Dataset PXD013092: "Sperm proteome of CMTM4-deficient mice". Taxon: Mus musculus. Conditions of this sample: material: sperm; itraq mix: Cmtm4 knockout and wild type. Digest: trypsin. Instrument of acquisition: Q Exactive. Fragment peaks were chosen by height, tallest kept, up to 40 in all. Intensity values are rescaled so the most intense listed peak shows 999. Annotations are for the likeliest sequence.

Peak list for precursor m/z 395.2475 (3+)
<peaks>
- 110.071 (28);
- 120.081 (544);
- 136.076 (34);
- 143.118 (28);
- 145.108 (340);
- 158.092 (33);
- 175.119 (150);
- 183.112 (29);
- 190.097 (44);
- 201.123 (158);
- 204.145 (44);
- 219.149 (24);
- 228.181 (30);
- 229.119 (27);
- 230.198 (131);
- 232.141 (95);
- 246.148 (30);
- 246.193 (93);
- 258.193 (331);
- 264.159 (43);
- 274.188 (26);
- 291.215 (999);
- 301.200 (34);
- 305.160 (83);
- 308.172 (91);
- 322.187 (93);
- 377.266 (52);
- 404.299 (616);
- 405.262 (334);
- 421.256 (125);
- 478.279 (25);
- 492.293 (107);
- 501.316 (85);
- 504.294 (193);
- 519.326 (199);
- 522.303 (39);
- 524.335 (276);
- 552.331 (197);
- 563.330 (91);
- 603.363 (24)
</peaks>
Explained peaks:
imm(F)	120.08
tag ion	145.11
int(LD-CO)	201.12
int(LD)	229.12
a1+	230.20
b1+	258.19
y1-NH3+	274.19
y1+	291.22
a2+	377.27
y2+	404.30
b2+	405.26
y3-H2O+	501.32
y3+	519.33
a3+	524.34
b3+	552.33
Putative peptide: [iTRAQ4plex]-LFFLDLK[iTRAQ4plex] (99%)
PTMs: an iTRAQ 4-plex tag on the N-terminus and an iTRAQ 4-plex tag on K7; Formula: C54[13C]6H94N10[15N]2O12; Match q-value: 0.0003; Precursor neutral mass: 1182.721 Da